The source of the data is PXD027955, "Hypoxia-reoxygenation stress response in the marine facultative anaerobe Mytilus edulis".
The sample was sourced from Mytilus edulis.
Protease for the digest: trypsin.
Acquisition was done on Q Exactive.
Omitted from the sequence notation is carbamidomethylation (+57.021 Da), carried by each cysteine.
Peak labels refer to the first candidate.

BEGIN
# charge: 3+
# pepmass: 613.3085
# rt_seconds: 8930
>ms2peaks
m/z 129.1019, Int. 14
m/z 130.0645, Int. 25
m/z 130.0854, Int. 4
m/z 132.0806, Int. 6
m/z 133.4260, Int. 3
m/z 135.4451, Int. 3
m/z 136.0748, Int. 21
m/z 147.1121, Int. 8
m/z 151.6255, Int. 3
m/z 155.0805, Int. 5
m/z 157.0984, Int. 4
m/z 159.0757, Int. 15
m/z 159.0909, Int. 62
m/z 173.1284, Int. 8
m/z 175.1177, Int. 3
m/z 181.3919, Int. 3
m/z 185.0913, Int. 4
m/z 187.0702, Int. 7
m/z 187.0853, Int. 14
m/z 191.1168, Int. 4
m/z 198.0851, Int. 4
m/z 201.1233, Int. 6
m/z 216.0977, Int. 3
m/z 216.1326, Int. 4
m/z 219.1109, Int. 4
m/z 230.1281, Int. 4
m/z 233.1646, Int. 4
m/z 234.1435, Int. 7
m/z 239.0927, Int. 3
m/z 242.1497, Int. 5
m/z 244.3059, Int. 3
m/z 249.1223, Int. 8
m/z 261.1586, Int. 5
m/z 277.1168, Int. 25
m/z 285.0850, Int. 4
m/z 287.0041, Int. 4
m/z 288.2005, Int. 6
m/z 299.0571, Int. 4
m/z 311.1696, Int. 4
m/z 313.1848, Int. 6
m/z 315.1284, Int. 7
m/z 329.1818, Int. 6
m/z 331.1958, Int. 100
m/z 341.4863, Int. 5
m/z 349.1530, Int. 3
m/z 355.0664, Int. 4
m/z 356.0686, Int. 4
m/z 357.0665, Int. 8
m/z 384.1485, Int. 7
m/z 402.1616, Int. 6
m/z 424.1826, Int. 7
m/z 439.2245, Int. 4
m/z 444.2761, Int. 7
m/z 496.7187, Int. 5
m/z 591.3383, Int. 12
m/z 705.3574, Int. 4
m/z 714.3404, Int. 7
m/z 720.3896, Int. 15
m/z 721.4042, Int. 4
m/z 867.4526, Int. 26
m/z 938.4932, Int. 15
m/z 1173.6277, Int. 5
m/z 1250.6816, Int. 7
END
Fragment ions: 147.1121 [y1 +K], 234.1435 [y2 +S], 331.1958 [y3 +P], 444.2761 [y4 +L], 720.3896 [y6 +EF], 867.4526 [y7 +F], 938.4932 [y8 +A], 187.0702 [b2 +DA], 315.1284 [b3 +Q], 402.1616 [b4 +S], 714.3404 [b7 +LQA], 129.1019 [y1-H2O], 130.0854 [y1-NH3], 216.1326 [y2-H2O], 313.1848 [y3-H2O], 157.0984 [y3-H2O 2+], 384.1485 [b4-H2O], 159.0757 [a2], 173.1284 [internal SL-CO], 185.0913 [internal PS], 191.1168 [internal AF-CO], 198.0851 [internal QS-H2O], 201.1233 [internal SL], 216.0977 [internal QS], 219.1109 [internal AF], 233.1646 [internal FL-CO], 242.1497 [internal LQ], 249.1223 [internal FE-CO], 261.1586 [internal FL], 277.1168 [internal FE], 311.1696 [internal QSL-H2O], 329.1818 [internal QSL], 424.1826 [internal FEF], 159.0909 [W immonium]
Candidate: DAQSLQAWAFEFLPSK, 0.99
Mods: none; Formula: C86H124N20O25; Share of listed intensity explained: 70%; Species: Mytilus edulis; Residues whose order the peaks leave open: D1-A2, L5-A7, E11-F12